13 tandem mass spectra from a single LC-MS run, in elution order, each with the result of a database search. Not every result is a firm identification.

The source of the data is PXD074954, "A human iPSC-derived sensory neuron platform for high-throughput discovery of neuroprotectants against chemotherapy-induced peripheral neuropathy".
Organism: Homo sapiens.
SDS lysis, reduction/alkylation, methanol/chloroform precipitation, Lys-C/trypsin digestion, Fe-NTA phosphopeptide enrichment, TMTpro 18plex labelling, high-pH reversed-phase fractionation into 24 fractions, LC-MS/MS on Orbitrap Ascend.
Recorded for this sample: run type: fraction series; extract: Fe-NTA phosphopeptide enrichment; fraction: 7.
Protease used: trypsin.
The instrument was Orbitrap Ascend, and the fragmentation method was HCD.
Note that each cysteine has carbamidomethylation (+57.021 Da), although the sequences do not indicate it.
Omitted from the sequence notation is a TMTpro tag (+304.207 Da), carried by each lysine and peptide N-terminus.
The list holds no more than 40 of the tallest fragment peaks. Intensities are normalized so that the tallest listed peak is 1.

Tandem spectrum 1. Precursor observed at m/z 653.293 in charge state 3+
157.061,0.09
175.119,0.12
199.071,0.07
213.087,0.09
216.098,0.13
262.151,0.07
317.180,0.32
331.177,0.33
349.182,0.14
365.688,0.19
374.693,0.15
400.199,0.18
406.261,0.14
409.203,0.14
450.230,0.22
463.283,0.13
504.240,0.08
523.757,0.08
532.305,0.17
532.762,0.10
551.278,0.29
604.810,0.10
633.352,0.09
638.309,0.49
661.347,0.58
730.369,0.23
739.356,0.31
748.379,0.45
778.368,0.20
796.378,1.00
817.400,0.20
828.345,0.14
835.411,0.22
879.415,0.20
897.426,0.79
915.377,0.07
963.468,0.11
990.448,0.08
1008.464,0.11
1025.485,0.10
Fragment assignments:
ion	m/z
y1 +R	175.119
y2 +S	262.151
y3 +S	349.182
y4 +T	450.230
y5 +T	551.278
y6 +S	638.309
y7 +T	739.356
y8 +G	796.378
y9 +T	897.426
y10 +Q	1025.485
b1 +T	406.261
b2 +G	463.283
y8-H2O	778.368
y9-H2O	879.415
y10-NH3	1008.464
y10-H2O++	504.240
b3-H3PO4	532.305
b4-H3PO4	661.347
b5-H3PO4	748.379
b5-H2O	828.345
b6-H3PO4	835.411
b6-H2O	915.377
b7-H3PO4	963.468
int(SQ)	216.098
Ranked matches:
* TGS(ph)ESSQTGTSTTSSR [high, 99%]

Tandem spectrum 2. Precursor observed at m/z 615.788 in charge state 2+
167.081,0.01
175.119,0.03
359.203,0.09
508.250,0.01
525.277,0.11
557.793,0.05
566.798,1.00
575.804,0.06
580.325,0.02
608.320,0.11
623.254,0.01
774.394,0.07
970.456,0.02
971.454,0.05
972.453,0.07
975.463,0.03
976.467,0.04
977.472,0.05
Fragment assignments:
ion	m/z
y1 +R	175.119
y3 +PS	359.203
y5 +PS(ph)	623.254
b3 +SSE	608.320
y5-H3PO4	525.277
b5-H3PO4	774.394
a3	580.325
p-H3PO4++	566.798
Ranked matches:
* SSEPS(ph)PSR [fairly high, 90%]

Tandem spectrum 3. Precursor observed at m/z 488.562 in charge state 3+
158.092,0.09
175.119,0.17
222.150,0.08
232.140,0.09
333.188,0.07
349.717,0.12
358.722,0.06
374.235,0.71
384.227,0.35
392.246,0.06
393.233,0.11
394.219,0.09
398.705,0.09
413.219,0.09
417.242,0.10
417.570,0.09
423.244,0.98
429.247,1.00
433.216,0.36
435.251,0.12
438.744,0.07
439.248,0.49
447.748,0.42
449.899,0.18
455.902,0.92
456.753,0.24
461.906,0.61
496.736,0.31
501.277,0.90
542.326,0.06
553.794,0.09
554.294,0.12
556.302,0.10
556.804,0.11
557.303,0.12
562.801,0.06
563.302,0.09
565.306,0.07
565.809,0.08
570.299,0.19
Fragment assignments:
ion	m/z
y1 +R	175.119
y2 +G	232.140
y3 +T	333.188
y5 +PA	501.277
y9++	496.736
b4++	398.705
y1-NH3	158.092
y6-H3PO4	570.299
y9-H3PO4++	447.748
b3-H3PO4	542.326
b4-H3PO4++	349.717
b5-H3PO4++	433.216
p-H3PO4+++	455.902
Ranked matches:
* S(ph)PARS(ph)PATGR [high, 99%]

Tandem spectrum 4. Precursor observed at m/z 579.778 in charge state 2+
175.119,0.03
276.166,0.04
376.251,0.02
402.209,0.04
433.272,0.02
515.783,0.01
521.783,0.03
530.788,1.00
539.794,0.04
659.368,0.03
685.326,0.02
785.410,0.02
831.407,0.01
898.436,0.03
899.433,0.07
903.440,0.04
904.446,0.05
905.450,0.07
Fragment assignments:
ion	m/z
y1 +R	175.119
y2 +T	276.166
b1 +A	376.251
b2 +G	433.272
b4 +PE	659.368
y4-H3PO4	402.209
y7-H3PO4	685.326
b6-H3PO4	785.410
p-H3PO4++	530.788
Ranked matches:
* AGPEGS(ph)TR [high, 98%]

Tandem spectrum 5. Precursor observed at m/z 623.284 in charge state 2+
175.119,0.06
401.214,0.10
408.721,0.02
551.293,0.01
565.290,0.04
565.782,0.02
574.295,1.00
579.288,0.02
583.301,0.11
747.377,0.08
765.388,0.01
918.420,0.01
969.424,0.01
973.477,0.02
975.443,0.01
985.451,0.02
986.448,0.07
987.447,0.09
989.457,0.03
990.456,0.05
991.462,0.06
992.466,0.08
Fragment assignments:
ion	m/z
y1 +R	175.119
y3 +PE	401.214
b3 +GGC	579.288
b5-H3PO4	747.377
b7-H3PO4	973.477
a3	551.293
p-H3PO4++	574.295
Ranked matches:
* GGCVS(ph)PER [fairly high, 90%]

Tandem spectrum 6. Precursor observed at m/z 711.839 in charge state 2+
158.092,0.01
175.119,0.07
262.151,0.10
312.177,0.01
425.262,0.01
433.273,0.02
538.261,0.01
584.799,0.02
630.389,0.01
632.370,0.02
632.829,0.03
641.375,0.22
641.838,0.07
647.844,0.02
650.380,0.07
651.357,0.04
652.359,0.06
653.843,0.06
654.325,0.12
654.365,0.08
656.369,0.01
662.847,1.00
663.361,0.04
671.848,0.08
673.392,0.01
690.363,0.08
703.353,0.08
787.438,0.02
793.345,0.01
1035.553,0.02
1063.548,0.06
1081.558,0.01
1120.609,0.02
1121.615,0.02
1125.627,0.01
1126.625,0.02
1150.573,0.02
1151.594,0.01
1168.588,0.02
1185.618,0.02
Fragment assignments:
ion	m/z
y1 +R	175.119
y2 +S	262.151
y4 +FE	538.261
y1-NH3	158.092
y7-H3PO4	793.345
b5-H3PO4	787.438
b7-H3PO4	1063.548
b8-H3PO4	1150.573
p-H3PO4++	662.847
Ranked matches:
* AREGS(ph)FESR [high, 99%]

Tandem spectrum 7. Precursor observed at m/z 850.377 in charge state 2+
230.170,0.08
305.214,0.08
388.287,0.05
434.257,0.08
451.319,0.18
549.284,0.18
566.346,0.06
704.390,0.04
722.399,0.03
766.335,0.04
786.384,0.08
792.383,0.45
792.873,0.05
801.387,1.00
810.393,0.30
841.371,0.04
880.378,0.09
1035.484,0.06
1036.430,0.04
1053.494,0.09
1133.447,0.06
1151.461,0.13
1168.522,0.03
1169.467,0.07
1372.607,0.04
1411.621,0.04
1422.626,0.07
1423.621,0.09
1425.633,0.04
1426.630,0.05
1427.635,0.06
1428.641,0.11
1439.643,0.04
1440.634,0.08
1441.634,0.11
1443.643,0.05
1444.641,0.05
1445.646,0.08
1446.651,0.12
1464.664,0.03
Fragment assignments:
ion	m/z
y1 +K	451.319
y2 +D	566.346
y7	1151.461
b1 +E	434.257
b2 +D	549.284
b4 +GC	766.335
b5 +N	880.378
y4-H3PO4	722.399
y7-H3PO4	1053.494
y8-H3PO4	1168.522
b7-H3PO4	1036.430
p-H3PO4++	801.387
p-H2O++	841.371
intact tag	305.214
Ranked matches:
* EDGCNSS(ph)DK [low, 60%]
* EDGCNS(ph)SDK [low, 40%]

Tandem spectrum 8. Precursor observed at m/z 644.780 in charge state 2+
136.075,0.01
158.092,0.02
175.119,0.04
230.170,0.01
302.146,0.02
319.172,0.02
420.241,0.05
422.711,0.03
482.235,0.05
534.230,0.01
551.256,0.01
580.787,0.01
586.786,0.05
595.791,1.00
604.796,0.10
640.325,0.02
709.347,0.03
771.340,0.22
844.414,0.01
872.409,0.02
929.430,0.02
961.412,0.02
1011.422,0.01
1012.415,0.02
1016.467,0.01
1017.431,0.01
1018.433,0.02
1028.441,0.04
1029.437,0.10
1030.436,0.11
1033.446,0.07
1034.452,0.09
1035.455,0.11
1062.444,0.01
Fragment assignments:
ion	m/z
y1 +R	175.119
y3 +GS	319.172
y4 +Y	482.235
b1 +D	420.241
b3 +GY	640.325
y1-NH3	158.092
y3-NH3	302.146
y5-H3PO4	551.256
y7-H3PO4	771.340
b4-H3PO4	709.347
b5-H3PO4	872.409
b6-H3PO4	929.430
b7-H3PO4	1016.467
p-H3PO4++	595.791
imm Y	136.075
Ranked matches:
* DGYS(ph)YGSR [high, 99%]

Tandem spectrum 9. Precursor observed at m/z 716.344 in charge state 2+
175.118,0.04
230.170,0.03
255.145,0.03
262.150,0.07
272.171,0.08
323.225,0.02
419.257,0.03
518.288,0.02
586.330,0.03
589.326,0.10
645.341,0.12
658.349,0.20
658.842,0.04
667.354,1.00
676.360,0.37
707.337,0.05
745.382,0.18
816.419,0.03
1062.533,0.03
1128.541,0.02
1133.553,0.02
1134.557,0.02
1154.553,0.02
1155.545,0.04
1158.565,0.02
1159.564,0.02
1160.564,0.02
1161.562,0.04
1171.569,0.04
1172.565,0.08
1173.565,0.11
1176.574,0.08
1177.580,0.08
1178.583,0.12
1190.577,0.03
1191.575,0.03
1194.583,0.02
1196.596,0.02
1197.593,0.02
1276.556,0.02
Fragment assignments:
ion	m/z
y1 +R	175.118
y2 +S	262.150
y7	745.382
b1 +N	419.257
b3-H3PO4	589.326
p-H3PO4++	667.354
p-H2O++	707.337
Ranked matches:
* NTS(ph)PSLGESR [medium, 70%]
* NT(ph)SPSLGESR [very low, 5%]

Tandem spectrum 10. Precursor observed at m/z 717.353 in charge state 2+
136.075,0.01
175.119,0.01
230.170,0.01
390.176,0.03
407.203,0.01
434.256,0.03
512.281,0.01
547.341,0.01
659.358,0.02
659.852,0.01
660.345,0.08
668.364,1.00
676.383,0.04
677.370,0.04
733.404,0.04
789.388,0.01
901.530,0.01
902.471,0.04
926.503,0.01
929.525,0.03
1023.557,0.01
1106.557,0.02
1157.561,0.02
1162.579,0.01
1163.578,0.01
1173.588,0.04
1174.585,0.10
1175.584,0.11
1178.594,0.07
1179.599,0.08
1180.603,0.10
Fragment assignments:
ion	m/z
y1 +R	175.119
b1 +E	434.256
b2 +L	547.341
b3 +E	676.383
b4 +G	733.404
b6 +PV	929.525
y3-H3PO4	407.203
y6-H3PO4	660.345
y7-H3PO4	789.388
y8-H3PO4	902.471
a6	901.530
p-H3PO4++	668.364
imm Y	136.075
Ranked matches:
* ELEGPVYS(ph)R [high, 99%]

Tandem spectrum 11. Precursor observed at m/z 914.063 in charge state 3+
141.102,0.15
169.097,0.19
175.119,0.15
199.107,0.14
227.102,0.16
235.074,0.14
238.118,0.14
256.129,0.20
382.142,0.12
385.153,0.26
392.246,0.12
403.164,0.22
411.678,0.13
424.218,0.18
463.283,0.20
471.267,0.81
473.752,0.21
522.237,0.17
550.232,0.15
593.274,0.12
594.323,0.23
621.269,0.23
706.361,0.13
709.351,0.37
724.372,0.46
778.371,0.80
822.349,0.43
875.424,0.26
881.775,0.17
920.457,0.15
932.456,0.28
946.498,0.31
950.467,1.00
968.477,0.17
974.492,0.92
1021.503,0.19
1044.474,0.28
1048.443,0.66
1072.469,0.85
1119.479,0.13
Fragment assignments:
ion	m/z
y1 +R	175.119
y5	471.267
y8 +PSS(ph)	822.349
y8++	411.678
y10 +PE	1048.443
y11 +A	1119.479
b1 +S	392.246
b2 +A	463.283
b3 +M	594.323
b4 +D	709.351
b7 +S(ph)PV	1072.469
y8-H3PO4	724.372
y8-NH3++	403.164
y10-H3PO4	950.467
y11-H3PO4	1021.503
b5-H3PO4	778.371
b6-H3PO4	875.424
b7-H3PO4	974.492
a7	1044.474
int(PA-CO)	141.102
int(PA)	169.097
int(PE-CO)	199.107
int(PE)	227.102
int(SM(ox))	235.074
int(PAS-H2O)	238.118
int(PAS)	256.129
int(SM(ox)F)	382.142
int(PASM(ox)F)	550.232
int(PASM(ox)FA)	621.269
Ranked matches:
* SAMDS(ph)PVPASM(ox)FAPEPSS(ph)PGAAR [fairly high, 85%]
* SAMDS(ph)PVPASM(ox)FAPEPS(ph)SPGAAR [very low, 10%]

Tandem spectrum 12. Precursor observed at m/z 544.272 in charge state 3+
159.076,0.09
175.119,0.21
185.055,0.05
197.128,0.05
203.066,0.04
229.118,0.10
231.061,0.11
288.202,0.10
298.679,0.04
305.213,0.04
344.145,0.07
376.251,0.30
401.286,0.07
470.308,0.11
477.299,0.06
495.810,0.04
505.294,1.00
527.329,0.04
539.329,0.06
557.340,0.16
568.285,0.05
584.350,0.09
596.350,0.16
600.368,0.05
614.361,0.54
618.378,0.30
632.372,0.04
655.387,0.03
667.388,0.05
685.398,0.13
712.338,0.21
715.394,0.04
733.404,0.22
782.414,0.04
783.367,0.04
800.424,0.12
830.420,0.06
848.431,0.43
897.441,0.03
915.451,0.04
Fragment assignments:
ion	m/z
y1 +R	175.119
y2 +L	288.202
y3 +L	401.286
y4 +S(ph)	568.285
y6 +GS	712.338
b1 +A	376.251
b2 +E	505.294
b3 +L	618.378
b4 +D	733.404
b5 +D	848.431
y4-H3PO4	470.308
y5-H3PO4	557.340
y6-H3PO4	614.361
y7-H3PO4	685.398
y8-H3PO4	800.424
y9-H3PO4	915.451
b3-H2O	600.368
b4-H2O	715.394
b5-H2O	830.420
a2	477.299
int(DD-CO)	203.066
int(LD)	229.118
int(DD)	231.061
int(LDD)	344.145
intact tag	305.213
Ranked matches:
* AELDDAGSS(ph)LLR [high, 98%]

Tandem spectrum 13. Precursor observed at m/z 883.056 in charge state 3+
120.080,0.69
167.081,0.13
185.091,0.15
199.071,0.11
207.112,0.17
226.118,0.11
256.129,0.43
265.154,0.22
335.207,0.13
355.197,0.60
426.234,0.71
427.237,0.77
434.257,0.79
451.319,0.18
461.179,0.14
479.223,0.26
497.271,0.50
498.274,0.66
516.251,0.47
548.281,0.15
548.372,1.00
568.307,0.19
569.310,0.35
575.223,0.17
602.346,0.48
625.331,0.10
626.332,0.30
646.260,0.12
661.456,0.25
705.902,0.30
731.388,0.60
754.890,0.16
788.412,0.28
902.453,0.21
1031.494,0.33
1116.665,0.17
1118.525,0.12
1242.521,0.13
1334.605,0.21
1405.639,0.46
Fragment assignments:
ion	m/z
y2 +FV	265.154
y11	1242.521
b1 +E	434.257
b3 +PA	602.346
b4 +E	731.388
b5 +G	788.412
b6 +N	902.453
b7 +E	1031.494
b8 +S	1118.525
b10 +SE	1334.605
b11 +A	1405.639
int(PS(ph)PV)	461.179
int(PS(ph)PVN)	575.223
int(PS(ph)PVNA)	646.260
imm F	120.080
Ranked matches:
* EPAEGNESSEAPS(ph)PVNAMNSFV [medium, 65%]
* EPAEGNESSEAPSPVNAMNS(ph)FV [very low, 25%]